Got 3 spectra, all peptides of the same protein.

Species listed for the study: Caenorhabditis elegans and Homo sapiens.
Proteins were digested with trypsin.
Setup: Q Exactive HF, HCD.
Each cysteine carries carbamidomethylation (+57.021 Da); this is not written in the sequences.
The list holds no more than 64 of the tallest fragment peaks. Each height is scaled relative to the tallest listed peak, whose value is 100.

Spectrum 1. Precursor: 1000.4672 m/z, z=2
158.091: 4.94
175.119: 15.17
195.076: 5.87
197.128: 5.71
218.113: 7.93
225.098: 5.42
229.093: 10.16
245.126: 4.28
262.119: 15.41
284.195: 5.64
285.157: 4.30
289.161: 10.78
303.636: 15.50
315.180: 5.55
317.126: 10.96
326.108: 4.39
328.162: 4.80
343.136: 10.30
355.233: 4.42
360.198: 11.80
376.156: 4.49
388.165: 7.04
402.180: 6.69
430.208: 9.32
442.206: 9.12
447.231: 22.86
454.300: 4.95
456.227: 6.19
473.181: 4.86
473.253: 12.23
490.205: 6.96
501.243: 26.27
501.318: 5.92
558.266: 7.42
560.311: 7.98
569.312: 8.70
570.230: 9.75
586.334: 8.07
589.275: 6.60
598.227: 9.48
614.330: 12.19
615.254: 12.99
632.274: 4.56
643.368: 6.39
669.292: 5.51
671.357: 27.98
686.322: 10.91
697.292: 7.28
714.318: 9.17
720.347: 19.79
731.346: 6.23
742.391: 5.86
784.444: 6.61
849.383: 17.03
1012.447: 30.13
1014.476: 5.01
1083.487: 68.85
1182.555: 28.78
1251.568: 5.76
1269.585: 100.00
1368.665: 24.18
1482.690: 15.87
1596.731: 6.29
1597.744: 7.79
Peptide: AAFNNNVSVAYECLSAGGR
Assignment confidence: secure, 99%
Matched peaks:
158.091: 4.94 "y1-NH3"
175.119: 15.17 "y1"
195.076: 5.87 "unknown"
197.128: 5.71 "unknown"
218.113: 7.93 "unknown"
225.098: 5.42 "unknown"
229.093: 10.16 "internal-NN"
245.126: 4.28 "unknown"
262.119: 15.41 "internal-FN"
284.195: 5.64 "unknown"
285.157: 4.30 "unknown"
289.161: 10.78 "y3"
303.636: 15.50 "unknown"
315.180: 5.55 "unknown"
317.126: 10.96 "unknown"
326.108: 4.39 "unknown"
328.162: 4.80 "internal-NNV"
343.136: 10.30 "internal-NNN"
355.233: 4.42 "unknown"
360.198: 11.80 "y4"
376.156: 4.49 "unknown"
388.165: 7.04 "unknown"
402.180: 6.69 "unknown"
430.208: 9.32 "y5-NH3"
442.206: 9.12 "internal-NNNV"
447.231: 22.86 "y5"
454.300: 4.95 "unknown"
456.227: 6.19 "unknown"
473.181: 4.86 "unknown"
473.253: 12.23 "unknown"
490.205: 6.96 "internal-FNNN"
501.243: 26.27 "unknown"
501.318: 5.92 "unknown"
558.266: 7.42 "unknown"
560.311: 7.98 "y6"
569.312: 8.70 "unknown"
570.230: 9.75 "unknown"
586.334: 8.07 "unknown"
589.275: 6.60 "unknown"
598.227: 9.48 "unknown"
614.330: 12.19 "unknown"
615.254: 12.99 "b6-NH3"
632.274: 4.56 "b6"
643.368: 6.39 "unknown"
669.292: 5.51 "unknown"
671.357: 27.98 "unknown"
686.322: 10.91 "unknown"
697.292: 7.28 "unknown"
714.318: 9.17 "b7-NH3"
720.347: 19.79 "y7"
731.346: 6.23 "b7"
742.391: 5.86 "unknown"
784.444: 6.61 "unknown"
849.383: 17.03 "y8"
1012.447: 30.13 "y9"
1014.476: 5.01 "unknown"
1083.487: 68.85 "y10"
1182.555: 28.78 "y11"
1251.568: 5.76 "y12-H2O"
1269.585: 100.00 "y12"
1368.665: 24.18 "y13"
1482.690: 15.87 "y14"
1596.731: 6.29 "y15"
1597.744: 7.79 "y15 13C"

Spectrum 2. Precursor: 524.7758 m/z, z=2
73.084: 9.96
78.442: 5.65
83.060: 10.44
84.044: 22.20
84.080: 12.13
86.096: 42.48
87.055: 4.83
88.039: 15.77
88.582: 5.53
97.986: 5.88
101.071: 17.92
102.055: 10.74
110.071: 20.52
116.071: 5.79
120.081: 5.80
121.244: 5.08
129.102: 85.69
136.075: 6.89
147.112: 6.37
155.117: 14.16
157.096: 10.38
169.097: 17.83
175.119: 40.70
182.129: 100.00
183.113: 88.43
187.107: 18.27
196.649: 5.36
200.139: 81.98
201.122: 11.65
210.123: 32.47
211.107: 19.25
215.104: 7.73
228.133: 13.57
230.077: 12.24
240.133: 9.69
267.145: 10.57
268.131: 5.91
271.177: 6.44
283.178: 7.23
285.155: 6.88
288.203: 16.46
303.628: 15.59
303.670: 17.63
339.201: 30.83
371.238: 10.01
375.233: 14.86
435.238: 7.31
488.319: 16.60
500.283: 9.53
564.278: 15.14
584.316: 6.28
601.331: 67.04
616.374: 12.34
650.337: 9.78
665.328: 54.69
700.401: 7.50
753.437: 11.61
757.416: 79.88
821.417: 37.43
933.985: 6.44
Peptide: QVGVTEM(+15.99)LR
Assignment confidence: secure, 99%
Matched peaks:
73.084: 9.96 "unknown"
78.442: 5.65 "unknown"
83.060: 10.44 "unknown"
84.044: 22.20 "immonium E-H2O"
84.080: 12.13 "unknown"
86.096: 42.48 "immonium L/I"
87.055: 4.83 "unknown"
88.039: 15.77 "unknown"
88.582: 5.53 "unknown"
97.986: 5.88 "unknown"
101.071: 17.92 "a1"
102.055: 10.74 "immonium E"
110.071: 20.52 "unknown"
116.071: 5.79 "unknown"
120.081: 5.80 "unknown"
121.244: 5.08 "unknown"
129.102: 85.69 "unknown"
136.075: 6.89 "unknown"
147.112: 6.37 "unknown"
155.117: 14.16 "unknown"
157.096: 10.38 "unknown"
169.097: 17.83 "unknown"
175.119: 40.70 "y1"
182.129: 100.00 "unknown"
183.113: 88.43 "unknown"
187.107: 18.27 "unknown"
196.649: 5.36 "unknown"
200.139: 81.98 "a2"
201.122: 11.65 "unknown"
210.123: 32.47 "b2-H2O"
211.107: 19.25 "b2-NH3"
215.104: 7.73 "unknown"
228.133: 13.57 "b2"
230.077: 12.24 "unknown"
240.133: 9.69 "unknown"
267.145: 10.57 "b3-H2O"
268.131: 5.91 "b3-NH3"
271.177: 6.44 "y2-NH3"
283.178: 7.23 "unknown"
285.155: 6.88 "b3"
288.203: 16.46 "y2"
303.628: 15.59 "unknown"
303.670: 17.63 "unknown"
339.201: 30.83 "unknown"
371.238: 10.01 "y3-CH4SO"
375.233: 14.86 "unknown"
435.238: 7.31 "y3"
488.319: 16.60 "unknown"
500.283: 9.53 "y4-CH4SO"
564.278: 15.14 "y4"
584.316: 6.28 "unknown"
601.331: 67.04 "y5-CH4SO"
616.374: 12.34 "unknown"
650.337: 9.78 "unknown"
665.328: 54.69 "y5"
700.401: 7.50 "y6-CH4SO"
753.437: 11.61 "unknown"
757.416: 79.88 "y7-CH4SO"
821.417: 37.43 "y7"
933.985: 6.44 "unknown"

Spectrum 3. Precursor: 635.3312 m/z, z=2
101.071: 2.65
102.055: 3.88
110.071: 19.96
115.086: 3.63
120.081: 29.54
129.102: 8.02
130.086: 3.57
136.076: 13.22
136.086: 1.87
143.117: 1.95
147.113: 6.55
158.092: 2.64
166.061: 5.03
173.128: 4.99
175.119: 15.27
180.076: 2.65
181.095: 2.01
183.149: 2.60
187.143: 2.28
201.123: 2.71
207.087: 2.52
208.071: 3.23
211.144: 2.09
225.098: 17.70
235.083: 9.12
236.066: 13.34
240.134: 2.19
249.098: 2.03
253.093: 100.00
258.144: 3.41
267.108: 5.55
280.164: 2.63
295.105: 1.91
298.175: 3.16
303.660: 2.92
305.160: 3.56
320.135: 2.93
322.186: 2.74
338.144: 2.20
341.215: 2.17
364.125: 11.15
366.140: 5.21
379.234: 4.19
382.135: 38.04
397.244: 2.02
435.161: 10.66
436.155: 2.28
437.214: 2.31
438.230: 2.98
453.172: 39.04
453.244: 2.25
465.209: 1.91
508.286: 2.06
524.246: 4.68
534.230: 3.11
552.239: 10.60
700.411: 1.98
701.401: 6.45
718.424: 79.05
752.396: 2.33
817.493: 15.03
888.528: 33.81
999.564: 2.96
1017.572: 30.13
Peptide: DHEAVPLSVFR
Assignment confidence: secure, 99%
Matched peaks:
101.071: 2.65 "unknown"
102.055: 3.88 "immonium E"
110.071: 19.96 "immonium H"
115.086: 3.63 "unknown"
120.081: 29.54 "immonium F"
129.102: 8.02 "unknown"
130.086: 3.57 "unknown"
136.076: 13.22 "unknown"
136.086: 1.87 "unknown"
143.117: 1.95 "unknown"
147.113: 6.55 "unknown"
158.092: 2.64 "y1-NH3"
166.061: 5.03 "unknown"
173.128: 4.99 "internal-LS-CO"
175.119: 15.27 "y1"
180.076: 2.65 "unknown"
181.095: 2.01 "unknown"
183.149: 2.60 "internal-PL-CO"
187.143: 2.28 "unknown"
201.123: 2.71 "internal-LS"
207.087: 2.52 "unknown"
208.071: 3.23 "unknown"
211.144: 2.09 "internal-PL"
225.098: 17.70 "a2"
235.083: 9.12 "b2-H2O"
236.066: 13.34 "unknown"
240.134: 2.19 "unknown"
249.098: 2.03 "internal-HE-H2O"
253.093: 100.00 "b2"
258.144: 3.41 "unknown"
267.108: 5.55 "internal-HE"
280.164: 2.63 "internal-PLS-H2O"
295.105: 1.91 "unknown"
298.175: 3.16 "internal-PLS"
303.660: 2.92 "unknown"
305.160: 3.56 "y2-NH3"
320.135: 2.93 "internal-HEA-H2O"
322.186: 2.74 "y2"
338.144: 2.20 "internal-HEA"
341.215: 2.17 "unknown"
364.125: 11.15 "b3-H2O"
366.140: 5.21 "unknown"
379.234: 4.19 "unknown"
382.135: 38.04 "b3"
397.244: 2.02 "internal-VPLS"
435.161: 10.66 "b4-H2O"
436.155: 2.28 "unknown"
437.214: 2.31 "internal-HEAV"
438.230: 2.98 "unknown"
453.172: 39.04 "b4"
453.244: 2.25 "unknown"
465.209: 1.91 "unknown"
508.286: 2.06 "y4"
524.246: 4.68 "a5"
534.230: 3.11 "b5-H2O"
552.239: 10.60 "b5"
700.411: 1.98 "y6-H2O"
701.401: 6.45 "y6-NH3"
718.424: 79.05 "y6"
752.396: 2.33 "unknown"
817.493: 15.03 "y7"
888.528: 33.81 "y8"
999.564: 2.96 "y9-H2O"
1017.572: 30.13 "y9"

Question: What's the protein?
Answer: Tubulin polyglutamylase complex subunit 1 (TPGS1, Q6ZTW0, Homo sapiens).

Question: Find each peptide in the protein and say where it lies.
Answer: QVGVTEMLR (41-49), AAFNNNVSVAYECLSAGGR (114-132), DHEAVPLSVFR (172-182).

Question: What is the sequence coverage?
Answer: Coverage: 39 of 290 residues, 13%.